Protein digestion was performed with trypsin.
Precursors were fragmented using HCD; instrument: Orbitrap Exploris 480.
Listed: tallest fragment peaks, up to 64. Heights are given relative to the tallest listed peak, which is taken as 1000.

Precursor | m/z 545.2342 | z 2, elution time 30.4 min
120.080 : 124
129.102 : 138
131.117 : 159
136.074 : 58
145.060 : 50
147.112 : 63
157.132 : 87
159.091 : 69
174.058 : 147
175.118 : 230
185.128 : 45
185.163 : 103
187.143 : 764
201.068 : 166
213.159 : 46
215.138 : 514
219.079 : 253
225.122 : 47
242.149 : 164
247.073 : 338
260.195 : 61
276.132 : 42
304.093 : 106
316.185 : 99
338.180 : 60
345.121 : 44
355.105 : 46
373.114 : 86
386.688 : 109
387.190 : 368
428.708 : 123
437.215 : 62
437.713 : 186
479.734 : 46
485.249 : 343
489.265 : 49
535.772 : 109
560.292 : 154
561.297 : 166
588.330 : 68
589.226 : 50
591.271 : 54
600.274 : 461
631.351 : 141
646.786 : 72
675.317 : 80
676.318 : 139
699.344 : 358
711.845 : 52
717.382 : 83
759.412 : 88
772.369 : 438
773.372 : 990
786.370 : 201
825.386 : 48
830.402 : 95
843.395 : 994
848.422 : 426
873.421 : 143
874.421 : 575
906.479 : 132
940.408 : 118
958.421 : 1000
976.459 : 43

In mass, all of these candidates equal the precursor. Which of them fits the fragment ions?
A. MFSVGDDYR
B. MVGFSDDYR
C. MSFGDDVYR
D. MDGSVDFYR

D, peptide MDGSVDFYR.

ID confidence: confident
Interpreted peaks: imm(F) 120.080, imm(Y) 136.074, y1 175.118, a2 219.079, b2 247.073, b3 304.093, y2 338.180, b4-H2O 373.114, y3 485.249, y4 600.274, y5 699.344, y6 786.370, y7-H2O 825.386, y7 843.395, y8-H2O 940.408, y8 958.421
Probable co-eluting peptide: TLTPDQWAR, 2+, precursor 544.28. Ions: b2 215.138, b3 316.185, y4 560.292, y5 675.317, y6 772.369, y7 873.421